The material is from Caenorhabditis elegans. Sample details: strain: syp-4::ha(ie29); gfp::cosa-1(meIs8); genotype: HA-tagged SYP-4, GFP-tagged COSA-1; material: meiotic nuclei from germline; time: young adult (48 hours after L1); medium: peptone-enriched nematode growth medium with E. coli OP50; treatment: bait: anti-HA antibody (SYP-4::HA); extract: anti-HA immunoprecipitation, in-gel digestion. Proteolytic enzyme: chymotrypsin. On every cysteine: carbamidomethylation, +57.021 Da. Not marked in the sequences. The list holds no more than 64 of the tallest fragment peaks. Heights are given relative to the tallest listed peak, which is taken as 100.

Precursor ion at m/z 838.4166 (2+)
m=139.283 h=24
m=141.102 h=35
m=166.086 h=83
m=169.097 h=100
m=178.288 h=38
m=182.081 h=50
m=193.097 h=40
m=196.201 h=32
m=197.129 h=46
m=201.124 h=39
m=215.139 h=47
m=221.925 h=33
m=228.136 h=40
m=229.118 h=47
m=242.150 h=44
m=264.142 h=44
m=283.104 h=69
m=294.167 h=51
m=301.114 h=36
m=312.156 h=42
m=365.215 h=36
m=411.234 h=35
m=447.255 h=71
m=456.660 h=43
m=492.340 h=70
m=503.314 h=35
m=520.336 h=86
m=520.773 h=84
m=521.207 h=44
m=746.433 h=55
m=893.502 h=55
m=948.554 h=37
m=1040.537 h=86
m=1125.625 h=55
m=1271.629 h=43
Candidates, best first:
1. HRIIPEFM[+15.9949]IQGGDF - 90%
Modifications: oxidation on M8
Elemental formula: C76H114N20O21S
Theoretical neutral mass: 1674.8188 Da
Bonds covered: 6 of 13
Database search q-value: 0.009
Fragment ions:
y1 166.086
b2 294.167
b4 520.336
b6 746.433
b7 893.502
b7^2+ 447.255
b8 1040.537
b8^2+ 520.773
b4-NH3 503.314
a4 492.340
internal PEFM[+15.9949] 521.207